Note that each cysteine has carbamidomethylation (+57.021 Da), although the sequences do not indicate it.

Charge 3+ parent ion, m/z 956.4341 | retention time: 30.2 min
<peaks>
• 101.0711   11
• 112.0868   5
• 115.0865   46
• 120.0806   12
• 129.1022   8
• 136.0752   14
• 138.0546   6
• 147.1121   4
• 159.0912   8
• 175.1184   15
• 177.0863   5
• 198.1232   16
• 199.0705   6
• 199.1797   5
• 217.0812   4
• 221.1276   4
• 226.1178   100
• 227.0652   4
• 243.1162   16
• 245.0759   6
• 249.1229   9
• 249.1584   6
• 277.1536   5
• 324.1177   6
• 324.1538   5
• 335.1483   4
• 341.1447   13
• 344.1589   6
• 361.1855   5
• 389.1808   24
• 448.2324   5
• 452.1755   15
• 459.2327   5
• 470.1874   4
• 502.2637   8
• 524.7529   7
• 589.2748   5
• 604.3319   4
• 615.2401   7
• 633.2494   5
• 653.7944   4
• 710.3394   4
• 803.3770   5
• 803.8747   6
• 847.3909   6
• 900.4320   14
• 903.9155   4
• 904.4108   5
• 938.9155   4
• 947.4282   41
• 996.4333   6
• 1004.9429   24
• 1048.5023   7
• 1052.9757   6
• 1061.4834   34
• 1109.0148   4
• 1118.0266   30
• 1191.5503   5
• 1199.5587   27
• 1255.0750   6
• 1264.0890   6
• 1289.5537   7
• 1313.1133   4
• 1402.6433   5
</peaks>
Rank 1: EDPQYLLDSNSWIEEMPSERLCR (secure, 99%)
PTMs: only the fixed ones
Monoisotopic mass: 2866.2902 Da
Precursor mass error: -3.4 ppm
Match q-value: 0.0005
Organism: Equus caballus
Neutral mass: 2866.280 Da
Assigned peaks: 226.1178 int PQ, 947.4282 y15++, 1061.4834 b9, 1118.0266 y18++, 1199.5587 y19++, 389.1808 int PQY, 1004.9429 y16++, 198.1232 int PQ-CO, 452.1755 b4-H2O, 175.1184 y1, 136.0752 Imm-Y, 900.4320 y7-NH3, 341.1447 int DPQ, 101.0711 Imm-Q, 502.2637 int PQYL, 159.0912 Imm-W, 1289.5537 y10-NH3, 524.7529 y8++, 1048.5023 y8, 615.2401 b5-H2O, 996.4333 y16-NH3++, 324.1177 b3-H2O, 245.0759 b2, 1255.0750 y20-NH3++, 1052.9757 y17-NH3++, 803.8747 y12++ iso1, 249.1584 int YL-CO, 1402.6433 y11-NH3, 589.2748 y9++, 803.3770 y12++, 277.1536 int YL, 904.4108 y14++ iso1, 633.2494 b5, 459.2327 y7++, 112.0868 Imm-R-NH3, 448.2324 y3, 227.0652 b2-H2O, 470.1874 b4, 938.9155 y15-NH3++, 653.7944 y10++, 903.9155 y14++, 604.3319 y4, 710.3394 y11++, 335.1483 y2, 217.0812 a2, 1109.0148 y18-H2O++

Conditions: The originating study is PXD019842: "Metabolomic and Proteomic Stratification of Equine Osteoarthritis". This one is from Equus caballus. Conditions of this sample: material: synovial fluid; extract: ProteoMiner depleted. enzyme=trypsin. Spectra from Q Exactive.